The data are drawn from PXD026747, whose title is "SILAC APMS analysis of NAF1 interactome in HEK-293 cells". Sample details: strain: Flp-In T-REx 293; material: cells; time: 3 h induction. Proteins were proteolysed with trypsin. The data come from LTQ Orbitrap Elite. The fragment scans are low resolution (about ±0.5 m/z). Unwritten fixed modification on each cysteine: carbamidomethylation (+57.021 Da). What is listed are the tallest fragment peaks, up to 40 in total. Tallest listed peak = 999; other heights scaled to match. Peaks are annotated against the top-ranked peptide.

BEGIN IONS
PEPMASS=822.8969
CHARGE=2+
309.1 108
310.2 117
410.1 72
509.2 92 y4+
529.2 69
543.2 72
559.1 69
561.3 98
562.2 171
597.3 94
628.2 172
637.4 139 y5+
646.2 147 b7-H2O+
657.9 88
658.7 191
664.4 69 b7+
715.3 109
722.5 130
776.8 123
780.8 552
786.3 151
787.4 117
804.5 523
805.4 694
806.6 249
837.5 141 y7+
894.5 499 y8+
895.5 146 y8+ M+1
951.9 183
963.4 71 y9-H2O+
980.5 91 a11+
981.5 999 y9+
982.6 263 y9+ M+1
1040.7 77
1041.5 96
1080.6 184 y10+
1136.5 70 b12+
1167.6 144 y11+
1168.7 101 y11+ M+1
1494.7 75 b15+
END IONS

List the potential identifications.
  STDSSSVSGSLQQETK(+4.03) (high)

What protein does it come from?
Caspase activity and apoptosis inhibitor 1 (CAAP1, Q9H8G2), residues 89 to 104.

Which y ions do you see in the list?
y4, y5, y7, y8, y9, y10 and y11.

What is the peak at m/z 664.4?
mz=664.4; ion=b7+; description=the first 7 residues (STDSSSV), charge 1+